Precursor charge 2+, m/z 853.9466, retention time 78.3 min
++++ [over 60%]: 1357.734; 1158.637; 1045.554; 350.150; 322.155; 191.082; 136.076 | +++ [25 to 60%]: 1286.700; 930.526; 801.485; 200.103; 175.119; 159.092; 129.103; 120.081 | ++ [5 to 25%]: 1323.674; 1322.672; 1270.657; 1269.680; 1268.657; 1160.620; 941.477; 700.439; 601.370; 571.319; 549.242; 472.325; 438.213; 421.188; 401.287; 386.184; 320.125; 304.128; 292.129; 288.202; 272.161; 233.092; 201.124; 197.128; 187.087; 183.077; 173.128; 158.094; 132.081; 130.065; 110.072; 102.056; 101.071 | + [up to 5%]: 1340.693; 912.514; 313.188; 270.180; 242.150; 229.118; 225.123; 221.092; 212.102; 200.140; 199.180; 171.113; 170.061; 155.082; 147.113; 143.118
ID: YWAQLDETVEALLR 99%
PTMs: none
Formula: C78H119N19O24
Calculated monoisotopic mass: 1705.8675 Da
Precursor error: +6.5 ppm
Intensity explained: 66%
Backbone bonds with an ion: 12 of 13
Protein match: E3 ubiquitin-protein ligase BRE1B (RNF40, O75150)
Location: 97-110
Order taken from the database: Y1-W2
Explained peaks:
175.119,y1
288.202,y2
401.287,y3
472.325,y4
601.370,y5
700.439,y6
801.485,y7
930.526,y8
1045.554,y9
1158.637,y10
1286.700,y11
1357.734,y12
350.150,b2
421.188,b3
549.242,b4
158.094,y1-NH3
912.514,y8-H2O
1269.680,y11-NH3
322.155,a2
173.128,int. TV-CO
200.103,int. AQ
201.124,int. TV
229.118,int. LD
242.150,int. QL
313.188,int. AQL
386.184,int. WAQ
101.071,immonium Q
102.056,immonium E
136.076,immonium Y
159.092,immonium W

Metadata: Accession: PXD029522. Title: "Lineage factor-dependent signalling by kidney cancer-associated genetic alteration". Species of origin: Homo sapiens. Protein cleavage by trypsin. Spectra were acquired by HCD fragmentation; the instrument was Q Exactive.